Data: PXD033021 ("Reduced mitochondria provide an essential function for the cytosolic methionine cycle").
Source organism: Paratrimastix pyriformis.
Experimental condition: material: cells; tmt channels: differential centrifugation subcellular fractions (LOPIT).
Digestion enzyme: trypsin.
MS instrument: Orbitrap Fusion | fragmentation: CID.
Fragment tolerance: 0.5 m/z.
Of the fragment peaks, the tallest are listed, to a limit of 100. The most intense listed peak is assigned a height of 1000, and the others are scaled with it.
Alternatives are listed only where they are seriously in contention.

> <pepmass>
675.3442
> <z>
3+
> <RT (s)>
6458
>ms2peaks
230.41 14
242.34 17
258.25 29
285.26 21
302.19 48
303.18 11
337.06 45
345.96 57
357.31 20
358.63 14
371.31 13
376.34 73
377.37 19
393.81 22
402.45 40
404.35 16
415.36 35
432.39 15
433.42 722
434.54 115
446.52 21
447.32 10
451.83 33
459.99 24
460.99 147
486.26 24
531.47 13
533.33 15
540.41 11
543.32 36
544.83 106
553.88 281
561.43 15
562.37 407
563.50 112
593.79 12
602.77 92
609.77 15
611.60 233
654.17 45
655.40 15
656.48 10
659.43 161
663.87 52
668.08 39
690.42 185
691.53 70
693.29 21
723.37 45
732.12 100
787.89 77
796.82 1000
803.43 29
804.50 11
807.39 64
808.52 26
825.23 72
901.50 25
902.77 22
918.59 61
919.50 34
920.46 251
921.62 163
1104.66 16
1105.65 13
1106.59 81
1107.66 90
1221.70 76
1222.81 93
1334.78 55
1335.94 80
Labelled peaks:
y(1): 376.34
y(2): 433.42
y(3): 562.37
y(4): 690.42
y(4)^2: 345.96
y(5): 803.43
y(5)^2: 402.45
y(6): 918.59
y(6)^2: 459.99
y(7): 1104.66
b(3): 533.33
b(4): 693.29
b(5): 807.39
b(6): 920.46
b(6)^2: 460.99
b(7): 1106.59
b(7)^2: 553.88
b(8): 1221.70
b(8)^2: 611.60
b(9): 1334.78
b(9)^2: 668.08
b(10)^2: 732.12
b(11)^2: 796.82
y(2)-18: 415.36
y(6)-17: 901.50
b(7)-18^2: 544.83
b(8)-18^2 or b(8)-17^2: 602.77
y(1)+i: 377.37
y(2)+i: 434.54
y(3)+i: 563.50
y(4)+i: 691.53
y(5)+i: 804.50
b(5)+i: 808.52
y(6)+i: 919.50
b(6)+i: 921.62
y(7)+i: 1105.65
Call: (+229.16)-DTSC(+57.02)NLWDLQEGK(+229.16) (high)
Theoretical neutral mass: 2023.0086 Da
Mass error: +1.1 ppm
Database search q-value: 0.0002
From protein: Guanine nucleotide-binding protein (PAPYR_234, A0ABQ8UVT2)
Position in protein: 217-229
Species: Paratrimastix pyriformis
Residues the ladder does not order: D1-S3